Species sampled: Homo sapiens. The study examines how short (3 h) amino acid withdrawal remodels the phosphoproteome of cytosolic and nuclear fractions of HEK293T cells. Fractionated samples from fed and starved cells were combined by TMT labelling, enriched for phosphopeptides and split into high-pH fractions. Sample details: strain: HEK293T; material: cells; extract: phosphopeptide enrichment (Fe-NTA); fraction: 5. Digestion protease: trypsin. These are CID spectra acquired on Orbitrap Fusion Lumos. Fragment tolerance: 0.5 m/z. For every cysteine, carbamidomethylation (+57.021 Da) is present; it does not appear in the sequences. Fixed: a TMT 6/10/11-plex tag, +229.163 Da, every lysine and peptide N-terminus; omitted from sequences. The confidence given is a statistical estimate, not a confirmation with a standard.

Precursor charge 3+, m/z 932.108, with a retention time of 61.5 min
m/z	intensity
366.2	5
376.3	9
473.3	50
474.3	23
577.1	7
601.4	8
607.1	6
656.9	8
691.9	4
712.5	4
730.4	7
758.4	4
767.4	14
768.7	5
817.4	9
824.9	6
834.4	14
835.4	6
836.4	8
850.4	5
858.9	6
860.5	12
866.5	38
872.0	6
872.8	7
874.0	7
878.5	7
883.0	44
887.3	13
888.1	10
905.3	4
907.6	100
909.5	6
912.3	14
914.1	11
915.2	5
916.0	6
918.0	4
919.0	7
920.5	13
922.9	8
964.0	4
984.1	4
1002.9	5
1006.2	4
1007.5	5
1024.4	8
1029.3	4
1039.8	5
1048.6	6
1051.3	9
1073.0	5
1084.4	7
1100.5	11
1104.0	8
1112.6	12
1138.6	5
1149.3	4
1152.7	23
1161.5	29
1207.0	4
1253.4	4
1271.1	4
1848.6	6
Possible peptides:
1) IMPPVQENDNGNET(ph)ESEQPK, medium, 80%
2) IMPPVQENDNGNETES(ph)EQPK, very low, 20%
Positional isomers that this scan does not fully resolve.
From protein: Adenomatous polyposis coli protein (APC, P25054)
Observed mass: 2793.302 Da
Identified fragments under the best match: 376.3 y1 +K, 473.3 y2 +P, 601.4 y3 +Q, 730.4 y4 +E, 817.4 y5 +S, 767.4 b5, 1138.6 b8 +QEN, 834.4 b13^2+, 712.5 y4-18, 878.5 b6-17, 1007.5 b7-17, 916.0 b14-18^2+, 984.1 b16-98^2+, 1048.6 b17-98^2+, 1112.6 y17^2+ or b18-98^2+, 1152.7 b18-18^2+ or y18-17^2+